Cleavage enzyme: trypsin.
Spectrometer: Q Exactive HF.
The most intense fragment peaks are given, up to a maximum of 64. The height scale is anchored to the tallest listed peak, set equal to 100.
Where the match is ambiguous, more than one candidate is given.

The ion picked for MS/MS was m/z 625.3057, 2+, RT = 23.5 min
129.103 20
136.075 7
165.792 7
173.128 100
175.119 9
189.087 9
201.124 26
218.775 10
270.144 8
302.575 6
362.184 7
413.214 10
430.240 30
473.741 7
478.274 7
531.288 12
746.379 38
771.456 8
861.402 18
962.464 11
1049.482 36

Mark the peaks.
173.128 (a2), 175.119 (y1), 189.087 (internal ST), 201.124 (b2), 270.144 (b3-H2O), 413.214 (y4-NH3), 430.240 (y4), 531.288 (y5), 746.379 (y7), 861.402 (y8), 1049.482 (y10)

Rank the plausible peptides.
SLSTDSQTPTGR
Estimated confidence: very high, 99%
Close rivals: nothing close